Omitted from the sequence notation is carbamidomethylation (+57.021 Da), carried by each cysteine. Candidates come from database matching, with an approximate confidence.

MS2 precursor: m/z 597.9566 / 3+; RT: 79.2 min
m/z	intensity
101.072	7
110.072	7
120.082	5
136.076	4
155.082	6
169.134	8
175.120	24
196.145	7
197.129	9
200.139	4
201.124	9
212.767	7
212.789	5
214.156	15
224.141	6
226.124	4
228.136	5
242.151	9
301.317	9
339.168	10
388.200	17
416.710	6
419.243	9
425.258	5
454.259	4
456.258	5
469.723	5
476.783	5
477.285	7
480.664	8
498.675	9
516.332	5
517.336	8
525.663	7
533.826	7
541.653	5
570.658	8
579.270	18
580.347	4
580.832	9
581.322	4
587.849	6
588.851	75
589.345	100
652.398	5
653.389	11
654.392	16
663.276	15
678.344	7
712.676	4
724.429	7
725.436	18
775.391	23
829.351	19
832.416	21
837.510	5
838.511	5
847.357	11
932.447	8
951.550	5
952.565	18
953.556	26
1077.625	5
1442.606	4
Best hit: DRDFEPSLGPVCPFR, probability 99%
PTMs: only the fixed ones
Molecular formula: C79H118N22O24S
Calculated mass: 1790.8410 Da
Precursor error: +3.9 ppm
Share of listed intensity explained: 24%
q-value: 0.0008
From protein: Decorin (DCN, P07585)
Residues: 43-57
Organism: Homo sapiens
Neutral mass: 1790.848 Da
Specificity: one end was not made by the enzyme
Order taken from the database: D1-E5, P6-S7, P13-F14
Labelled peaks:
101.072	7	unassigned
110.072	7	unassigned
120.082	5	F immonium
136.076	4	unassigned
155.082	6	unassigned
169.134	8	unassigned
175.120	24	y1
196.145	7	unassigned
197.129	9	unassigned
200.139	4	unassigned
201.124	9	unassigned
212.767	7	unassigned
212.789	5	unassigned
214.156	15	unassigned
224.141	6	unassigned
226.124	4	unassigned
228.136	5	unassigned
242.151	9	unassigned
301.317	9	unassigned
339.168	10	unassigned
388.200	17	y6^2+
416.710	6	y7^2+
419.243	9	y3
425.258	5	unassigned
454.259	4	unassigned
456.258	5	unassigned
469.723	5	unassigned
476.783	5	unassigned
477.285	7	unassigned
480.664	8	unassigned
498.675	9	unassigned
516.332	5	unassigned
517.336	8	unassigned
525.663	7	unassigned
533.826	7	unassigned
541.653	5	unassigned
570.658	8	unassigned
579.270	18	y4
580.347	4	unassigned
580.832	9	unassigned
581.322	4	unassigned
587.849	6	unassigned
588.851	75	unassigned
589.345	100	unassigned
652.398	5	unassigned
653.389	11	unassigned
654.392	16	unassigned
663.276	15	b5
678.344	7	y5
712.676	4	unassigned
724.429	7	unassigned
725.436	18	unassigned
775.391	23	y6
829.351	19	b7-18
832.416	21	y7
837.510	5	unassigned
838.511	5	unassigned
847.357	11	b7
932.447	8	unassigned
951.550	5	unassigned
952.565	18	unassigned
953.556	26	unassigned
1077.625	5	unassigned
1442.606	4	unassigned

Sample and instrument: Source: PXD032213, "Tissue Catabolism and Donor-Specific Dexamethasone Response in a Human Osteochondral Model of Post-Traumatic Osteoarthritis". Sampled organism(s): Homo sapiens. Conditions of this sample: material: articular cartilage; clinical group: normal (Collins grade 0-1); treatment: no treatment; time: 21 days culture; medium: low-glucose phenol red-free DMEM. The peptides result from digestion with trypsin. Acquisition details: instrument Q Exactive HF-X, fragmentation HCD.